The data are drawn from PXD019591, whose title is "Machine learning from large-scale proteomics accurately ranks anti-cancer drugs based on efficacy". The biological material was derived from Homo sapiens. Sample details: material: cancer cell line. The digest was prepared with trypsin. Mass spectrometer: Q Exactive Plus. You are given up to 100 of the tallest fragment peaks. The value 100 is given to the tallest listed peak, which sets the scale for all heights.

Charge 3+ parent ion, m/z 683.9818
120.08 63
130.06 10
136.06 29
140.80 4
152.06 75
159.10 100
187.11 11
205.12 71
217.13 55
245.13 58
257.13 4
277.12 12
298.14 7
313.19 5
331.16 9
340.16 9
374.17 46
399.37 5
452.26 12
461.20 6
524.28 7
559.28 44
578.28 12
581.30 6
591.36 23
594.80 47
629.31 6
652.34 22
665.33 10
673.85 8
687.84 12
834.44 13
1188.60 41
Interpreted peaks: immonium F at 120.08 | y2-H2O at 187.11 | y2 at 205.12 | internal-PF-CO at 217.13 | internal-PF at 245.13 | internal-FE at 277.12 | internal-LAGA at 313.19 | b3 at 340.16 | internal-PFE at 374.17 | internal-PFES at 461.20 | b5 at 524.28 | b12-H3PO4^2 at 559.28 | y5 at 578.28 | b6 at 581.30 | b13-H3PO4^2 at 594.80 | b7 at 652.34 | b14-H3PO4^2 at 687.84 | b9-H3PO4 at 834.44 | b13-H3PO4 at 1188.60
Best hit: TTHLAGALS(+79.97)PGEAWPFESV
Reliability: 99%
PTMs: phosphorylation on S9
Chemical formula: C90H133N22O31P
Calculated mass: 2048.9245 Da
Mass error: -0.4 ppm
Bonds covered: 6 of 18
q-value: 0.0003
Neutral mass: 2048.924 Da
Stretches of unproven order: T1-H3, L4-A5, L8-W14, P15-E17, S18-V19